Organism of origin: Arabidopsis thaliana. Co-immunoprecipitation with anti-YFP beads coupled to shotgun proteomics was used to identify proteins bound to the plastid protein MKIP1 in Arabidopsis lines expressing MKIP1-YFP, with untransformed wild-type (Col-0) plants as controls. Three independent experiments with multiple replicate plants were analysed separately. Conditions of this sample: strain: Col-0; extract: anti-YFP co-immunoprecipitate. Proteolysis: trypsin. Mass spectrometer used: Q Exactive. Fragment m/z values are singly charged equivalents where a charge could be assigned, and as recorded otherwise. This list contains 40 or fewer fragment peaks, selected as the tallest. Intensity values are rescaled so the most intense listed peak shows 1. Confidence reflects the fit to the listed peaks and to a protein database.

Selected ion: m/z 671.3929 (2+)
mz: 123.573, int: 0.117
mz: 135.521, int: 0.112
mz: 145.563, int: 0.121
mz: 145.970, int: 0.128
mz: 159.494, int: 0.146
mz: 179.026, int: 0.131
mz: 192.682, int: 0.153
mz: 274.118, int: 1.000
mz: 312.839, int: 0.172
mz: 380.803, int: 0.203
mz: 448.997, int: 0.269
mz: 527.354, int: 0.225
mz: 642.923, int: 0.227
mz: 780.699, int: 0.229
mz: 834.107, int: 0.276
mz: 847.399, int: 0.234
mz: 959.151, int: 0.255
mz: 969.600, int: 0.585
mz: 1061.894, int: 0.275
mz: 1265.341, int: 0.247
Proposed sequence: SWVIESLPGILK
Match probability: 0.90
Also possible: nothing close
Formula: C64H104N14O17; Calculated mass: 1340.7704 Da; Bonds covered: 3 of 11
Peak labels: 527.35 y5 | 969.60 y9 | 274.12 b2